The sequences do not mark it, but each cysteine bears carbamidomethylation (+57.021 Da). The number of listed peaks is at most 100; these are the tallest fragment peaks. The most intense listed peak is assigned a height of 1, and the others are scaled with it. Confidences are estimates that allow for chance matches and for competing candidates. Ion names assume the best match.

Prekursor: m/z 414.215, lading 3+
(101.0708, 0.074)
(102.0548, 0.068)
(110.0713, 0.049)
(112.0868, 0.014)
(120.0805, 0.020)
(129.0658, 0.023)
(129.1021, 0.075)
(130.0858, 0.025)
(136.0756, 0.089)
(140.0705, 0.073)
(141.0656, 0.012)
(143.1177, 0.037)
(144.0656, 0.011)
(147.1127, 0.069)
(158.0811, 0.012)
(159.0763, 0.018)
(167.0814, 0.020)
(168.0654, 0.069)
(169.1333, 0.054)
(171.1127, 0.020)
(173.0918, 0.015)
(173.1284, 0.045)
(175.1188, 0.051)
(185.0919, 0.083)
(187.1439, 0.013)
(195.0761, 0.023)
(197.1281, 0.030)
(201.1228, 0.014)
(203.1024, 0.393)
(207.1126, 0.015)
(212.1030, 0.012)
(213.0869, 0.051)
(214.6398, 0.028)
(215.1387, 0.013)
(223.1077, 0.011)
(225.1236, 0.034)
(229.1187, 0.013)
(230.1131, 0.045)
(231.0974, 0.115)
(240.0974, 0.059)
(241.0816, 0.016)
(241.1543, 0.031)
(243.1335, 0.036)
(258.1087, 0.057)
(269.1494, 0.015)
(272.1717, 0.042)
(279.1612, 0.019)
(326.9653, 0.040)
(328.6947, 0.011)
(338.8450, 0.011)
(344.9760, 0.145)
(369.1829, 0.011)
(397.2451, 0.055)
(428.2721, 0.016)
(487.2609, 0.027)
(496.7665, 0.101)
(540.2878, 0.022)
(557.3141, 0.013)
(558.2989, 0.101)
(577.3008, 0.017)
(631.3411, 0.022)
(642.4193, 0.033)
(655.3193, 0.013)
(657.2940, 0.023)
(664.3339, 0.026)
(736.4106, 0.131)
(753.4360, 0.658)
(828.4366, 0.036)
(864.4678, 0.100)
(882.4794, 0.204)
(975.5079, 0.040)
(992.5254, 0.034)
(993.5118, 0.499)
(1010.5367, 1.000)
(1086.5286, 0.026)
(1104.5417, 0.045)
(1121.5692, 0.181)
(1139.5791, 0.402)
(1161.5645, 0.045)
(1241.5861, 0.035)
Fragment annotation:
m/z 175.12: y1 +R
m/z 272.17: y2 +P
m/z 428.27: y3 +R
m/z 214.64: y3++
m/z 557.31: y4 +E
m/z 279.16: y4++
m/z 328.69: y5++ +V
m/z 753.44: y6 +P
m/z 882.48: y7 +E
m/z 1010.54: y8 +Q
m/z 1139.58: y9 +E
m/z 231.10: b2 +TE
m/z 540.29: y4-NH3
m/z 736.41: y6-NH3
m/z 864.47: y7-H2O
m/z 992.53: y8-H2O
m/z 993.51: y8-NH3
m/z 496.77: y8-H2O++
m/z 1121.57: y9-H2O
m/z 213.09: b2-H2O
m/z 203.10: a2
m/z 169.13: int PV-CO
m/z 197.13: int PV
m/z 201.12: int VE-CO
m/z 229.12: int VE
m/z 230.11: int EQ-CO
m/z 240.10: int EQ-H2O
m/z 258.11: int EQ
m/z 101.07: immonium Q
m/z 102.05: immonium E
m/z 112.09: immonium R-NH3
Assignment: TEQEPVERPR [0.99]
PTMs: none | Molecular formula: C51H85N17O19 | Calculated monoisotopic mass: 1239.6208 Da | Matched intensity: 72% | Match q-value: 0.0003 | Source protein: DNA-directed RNA polymerases II and V subunit 6B-like (LOC104215280, A0A1U7V586) | Protein positions: 49-58 | Order not shown by the fragments: none

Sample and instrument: The sample was obtained from Nicotiana benthamiana. The study isolates plant Cajal bodies from Nicotiana benthamiana leaves by fluorescence-activated nuclei and particle sorting of coilin-GFP-labelled particles and profiles them by label-free proteomics against nuclear input and negative-control samples. TurboID proximity labelling with Cajal body proteins as baits, against free TurboID, complements the isolated proteome. The deposited runs are search-engine peak list partitions, each pooling spectra from all samples of one experiment. Sample details: material: leaf nuclear fractions and isolated Cajal bodies; extract: fluorescence-activated sorted nuclei and particles, crosslink reversed; method: label-free, Orbitrap Exploris 480, top20 HCD; pooled peak list. Protease used: trypsin. Fragments with a clear isotope pattern were recalculated as singly charged ions.